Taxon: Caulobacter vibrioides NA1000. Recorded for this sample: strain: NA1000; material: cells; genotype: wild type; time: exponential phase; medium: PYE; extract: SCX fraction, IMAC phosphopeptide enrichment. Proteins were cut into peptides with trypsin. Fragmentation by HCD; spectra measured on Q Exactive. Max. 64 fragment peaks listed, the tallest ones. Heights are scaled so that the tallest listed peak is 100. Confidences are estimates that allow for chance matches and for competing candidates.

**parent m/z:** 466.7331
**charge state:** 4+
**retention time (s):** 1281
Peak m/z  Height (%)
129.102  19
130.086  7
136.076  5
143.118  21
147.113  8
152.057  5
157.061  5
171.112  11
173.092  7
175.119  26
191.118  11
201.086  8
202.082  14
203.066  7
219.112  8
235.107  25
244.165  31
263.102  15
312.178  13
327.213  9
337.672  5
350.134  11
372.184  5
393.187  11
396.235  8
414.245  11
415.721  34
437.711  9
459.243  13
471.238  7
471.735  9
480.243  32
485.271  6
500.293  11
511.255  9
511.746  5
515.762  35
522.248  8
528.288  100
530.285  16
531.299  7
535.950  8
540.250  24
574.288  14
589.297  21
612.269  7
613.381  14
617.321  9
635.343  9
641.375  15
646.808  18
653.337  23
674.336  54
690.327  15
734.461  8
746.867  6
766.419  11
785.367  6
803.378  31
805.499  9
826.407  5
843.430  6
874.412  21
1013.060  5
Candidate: RAVSNLSDFAEGSAFHR
ID confidence: almost certain, 99%
Modified residues: none | Monoisotopic mass: 1862.9024 Da | Precursor error: +0.5 ppm | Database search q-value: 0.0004 | Measured neutral mass: 1862.903 Da | Residues the ladder does not order: R1-V3, S7-D8, G12-S13
Fragment matches:
528.29,b5
674.34,y6
803.38,y7
175.12,y1
235.11,DF-CO internal
143.12,AV-CO internal
874.41,y8
530.29,y4
641.38,b6
263.10,DF internal
202.08,SN internal
613.38,a6
459.24,y3
312.18,y2
350.13,SDF internal
171.11,AV internal
414.25,b4
393.19,y7-H2O^2
191.12,FA-CO internal
500.29,a5
327.21,b3
437.71,y8^2
396.24,b4-H2O
219.11,FA internal
201.09,AE internal
173.09,AE-CO internal
203.07,SD internal
612.27,y11^2
785.37,y7-H2O
843.43,b8
337.67,y6^2
372.18,AVSN internal
826.41,b8-NH3